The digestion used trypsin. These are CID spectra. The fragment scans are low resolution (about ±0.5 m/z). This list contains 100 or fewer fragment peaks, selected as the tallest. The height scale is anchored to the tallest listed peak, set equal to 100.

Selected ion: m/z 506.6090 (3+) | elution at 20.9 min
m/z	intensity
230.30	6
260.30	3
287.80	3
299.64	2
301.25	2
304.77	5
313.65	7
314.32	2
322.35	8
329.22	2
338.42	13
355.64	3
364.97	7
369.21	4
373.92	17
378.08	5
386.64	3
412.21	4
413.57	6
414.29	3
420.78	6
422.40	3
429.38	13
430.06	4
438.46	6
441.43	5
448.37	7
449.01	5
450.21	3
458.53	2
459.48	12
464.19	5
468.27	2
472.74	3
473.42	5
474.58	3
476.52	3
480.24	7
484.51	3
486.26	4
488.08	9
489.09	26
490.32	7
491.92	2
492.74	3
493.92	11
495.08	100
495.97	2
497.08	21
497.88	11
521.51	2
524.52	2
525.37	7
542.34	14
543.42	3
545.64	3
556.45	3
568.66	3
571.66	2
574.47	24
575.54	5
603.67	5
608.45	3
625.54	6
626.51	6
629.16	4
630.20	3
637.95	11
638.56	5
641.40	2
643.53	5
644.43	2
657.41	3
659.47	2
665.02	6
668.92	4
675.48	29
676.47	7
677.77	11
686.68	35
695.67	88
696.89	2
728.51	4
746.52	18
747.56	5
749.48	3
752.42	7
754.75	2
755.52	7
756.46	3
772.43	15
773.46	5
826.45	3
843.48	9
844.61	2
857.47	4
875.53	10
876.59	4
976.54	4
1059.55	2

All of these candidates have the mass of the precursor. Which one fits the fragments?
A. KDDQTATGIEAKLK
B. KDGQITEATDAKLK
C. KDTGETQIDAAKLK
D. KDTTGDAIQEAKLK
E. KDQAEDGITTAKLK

KDGQITEATDAKLK, listed as B. The b and y ions that match come to 10 for A, 29 for B, 10 for C, 8 for D and 11 for E.

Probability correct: 0.99
What each peak is: y(2) (260.30) | b(3) (301.25) | y(6) 2+ (338.42) | y(7) 2+ (373.92) | b(4) (429.38) | y(4) (459.48) | y(9) 2+ (489.09) | b(5)-NH3 (525.37) | b(5) (542.34) | b(5) 13C (543.42) | y(5)-H2O (556.45) | y(5) (574.47) | y(5) 13C (575.54) | y(12) 2+ (637.95) | y(6) (675.48) | y(6) 13C (676.47) | b(13) 2+ (686.68) | y(13) 2+ (695.67) | y(7) (746.52) | y(7) 13C (747.56) | b(7) (772.43) | b(7) 13C (773.46) | b(8) (843.48) | b(8) 13C (844.61) | y(8) (875.53) | y(8) 13C (876.59) | y(9) (976.54) | b(10) (1059.55)